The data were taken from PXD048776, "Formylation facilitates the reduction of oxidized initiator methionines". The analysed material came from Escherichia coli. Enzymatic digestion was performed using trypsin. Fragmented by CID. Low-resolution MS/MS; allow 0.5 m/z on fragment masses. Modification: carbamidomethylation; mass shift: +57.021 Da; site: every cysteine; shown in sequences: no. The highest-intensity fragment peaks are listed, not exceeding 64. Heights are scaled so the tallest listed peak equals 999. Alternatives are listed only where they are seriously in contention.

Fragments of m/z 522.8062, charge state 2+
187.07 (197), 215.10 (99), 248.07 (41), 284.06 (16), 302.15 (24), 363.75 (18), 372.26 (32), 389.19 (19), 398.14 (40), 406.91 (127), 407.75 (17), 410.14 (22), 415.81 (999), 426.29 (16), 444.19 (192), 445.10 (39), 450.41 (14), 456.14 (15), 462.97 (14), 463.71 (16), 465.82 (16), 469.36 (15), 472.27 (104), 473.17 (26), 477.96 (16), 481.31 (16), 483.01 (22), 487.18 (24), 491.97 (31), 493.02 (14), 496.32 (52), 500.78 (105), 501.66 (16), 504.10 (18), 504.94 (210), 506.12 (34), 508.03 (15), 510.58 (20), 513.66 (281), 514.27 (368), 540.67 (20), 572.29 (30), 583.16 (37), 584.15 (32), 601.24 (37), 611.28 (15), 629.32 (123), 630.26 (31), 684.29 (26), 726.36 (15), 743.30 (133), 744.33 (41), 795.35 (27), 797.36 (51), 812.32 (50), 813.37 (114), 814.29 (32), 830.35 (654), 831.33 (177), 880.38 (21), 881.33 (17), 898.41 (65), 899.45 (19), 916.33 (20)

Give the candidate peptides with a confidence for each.
1) TLSNGKPVTK (99%)

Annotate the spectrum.
187.07 (a(2)); 215.10 (b(2)); 248.07 (y(2)); 302.15 (b(3)); 372.26 (y(7)++); 398.14 (b(4)-H2O); 406.91 (y(8)-H2O++); 415.81 (y(8)++); 444.19 (y(4)); 445.10 (y(4) isotope); 472.27 (y(9)++); 473.17 (b(5)); 513.66 (parent-H2O++); 572.29 (y(5)); 583.16 (b(6)-H2O); 601.24 (b(6)); 629.32 (y(6)); 630.26 (y(6) isotope); 743.30 (y(7)); 744.33 (y(7) isotope); 797.36 (b(8)); 812.32 (y(8)-H2O); 813.37 (y(8)-NH3); 814.29 (y(8)-NH3 isotope); 830.35 (y(8)); 831.33 (y(8) isotope); 880.38 (b(9)-H2O); 898.41 (b(9)); 899.45 (b(9) isotope)

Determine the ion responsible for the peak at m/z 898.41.
mz=898.41; ion=b(9); description=the first 9 residues (TLSNGKPVT), charge 1+

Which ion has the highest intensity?
m/z 415.81 is labelled y(8)++, which refers to the last 8 residues (SNGKPVTK), charge 2+.

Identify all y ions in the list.
y2, y4, y5, y6, y7, y8 and y9.

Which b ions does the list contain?
b2, b3, b5, b6, b8 and b9.